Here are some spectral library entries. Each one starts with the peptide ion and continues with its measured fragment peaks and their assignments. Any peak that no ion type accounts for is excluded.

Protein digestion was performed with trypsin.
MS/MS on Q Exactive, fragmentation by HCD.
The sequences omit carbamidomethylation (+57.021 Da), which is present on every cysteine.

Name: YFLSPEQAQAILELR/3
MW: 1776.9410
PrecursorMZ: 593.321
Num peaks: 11
136.076 100 Y immonium
175.119 34 y1
227.102 26 internal-PE
283.143 48 a2
288.204 44 y2
311.137 43 b2
355.161 31 internal-PEQ
417.246 29 y3
643.412 50 y5
714.449 48 y6
842.509 31 y7
Estimated confidence: near certain

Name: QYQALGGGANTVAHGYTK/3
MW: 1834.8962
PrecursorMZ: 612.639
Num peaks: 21
129.066 14 internal-GA
129.103 70 y1-H2O
130.086 30 y1-NH3
136.076 69 Y immonium
147.112 42 y1
171.112 23 internal-LG
172.071 23 internal-GGG
201.122 21 internal-TV
230.148 12 y2-H2O
248.160 28 y2
264.134 38 a2
274.119 20 b2-H2O
292.128 25 b2
402.177 17 b3-H2O
403.160 100 b3-NH3
420.186 15 b3
468.244 33 y4
474.199 19 b4-NH3
605.303 52 y5
676.338 70 y6
775.412 35 y7
Estimated confidence: near certain

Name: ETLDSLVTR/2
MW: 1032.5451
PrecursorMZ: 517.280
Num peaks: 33
72.081 14 V immonium
74.061 4 T immonium
84.045 11 E-H2O immonium
86.097 100 L/I immonium
102.055 11 a1
112.087 3 R-NH3 immonium
158.093 2 y1-NH3
173.128 4 internal-SL-CO
175.119 18 y1
183.113 3 internal-SL-H2O
187.144 7 internal-TL-CO
201.124 8 internal-SL
203.066 3 internal-DS
203.103 10 a2
213.087 15 b2-H2O
215.139 5 internal-TL
229.118 6 internal-LD
231.098 5 b2
259.139 7 y2-NH3
276.166 13 y2
298.140 5 internal-LDS-H2O
316.150 5 internal-LDS
326.171 2 b3-H2O
358.209 2 y3-NH3
375.234 18 y3
488.320 11 y4
528.225 2 b5-H2O
557.340 2 y5-H2O
575.351 40 y5
672.367 7 y6-H2O
673.355 2 y6-NH3
690.378 39 y6
803.464 16 y7
Estimated confidence: near certain

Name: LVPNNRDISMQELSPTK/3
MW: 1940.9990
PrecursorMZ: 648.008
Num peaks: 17
147.113 20 y1
185.165 100 a2
213.161 25 b2
230.150 9 y2-H2O
248.160 21 y2
260.107 10 internal-MQ
327.205 11 y3-H2O
345.212 71 y3
385.197 9 internal-NNR
432.244 40 y4
597.273 22 internal-PNNRD
674.370 17 y6
802.438 18 y7
816.900 10 y14^2+
856.427 11 y15-H2O^2+
856.920 13 y15-NH3^2+
865.433 47 y15^2+
Estimated confidence: near certain

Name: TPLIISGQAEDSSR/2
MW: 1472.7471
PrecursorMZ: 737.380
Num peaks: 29
158.091 2 y1-NH3
171.113 19 a2
175.119 10 y1
183.149 12 internal-PL-CO
199.108 27 b2
199.180 11 internal-LI-CO
201.123 3 internal-IS
211.144 26 internal-PL
227.175 5 internal-LI
262.152 2 y2
273.121 3 internal-SGQ
294.181 13 b3-H2O
312.192 77 b3
324.228 17 internal-PLI
349.183 25 y3
397.281 17 a4
407.265 7 b4-H2O
425.275 26 b4
464.210 11 y4
538.363 4 b5
664.287 8 y6
792.355 4 y7
849.368 33 y8
918.387 5 y9-H2O
936.401 92 y9
1031.475 4 y10-H2O
1049.484 100 y10
1162.569 37 y11
1275.651 19 y12
Estimated confidence: near certain

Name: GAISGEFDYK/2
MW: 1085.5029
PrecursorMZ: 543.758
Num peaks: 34
84.045 4 E-H2O immonium
84.081 8 K-NH3 immonium
86.097 100 L/I immonium
88.040 1 D immonium
101.071 9 a2
102.055 3 E immonium
120.081 7 F immonium
129.066 4 b2
129.102 14 y1-H2O
130.086 4 y1-NH3
136.076 12 Y immonium
145.061 2 internal-SG
147.113 10 y1
157.133 3 internal-AI-CO
173.129 3 internal-IS-CO
183.113 2 internal-IS-H2O
185.128 2 internal-AI
187.071 3 internal-GE
201.124 4 internal-IS
242.149 3 b3
258.144 2 internal-ISG
263.103 2 internal-FD
274.102 5 internal-SGE
292.164 2 y2-H2O
310.176 16 y2
329.183 2 b4
374.135 2 internal-EFD-H2O
392.147 3 internal-EFD
421.171 1 internal-SGEF
425.202 5 y3
449.167 1 internal-GEFD
572.272 4 y4
758.333 6 y6
845.366 15 y7
Estimated confidence: near certain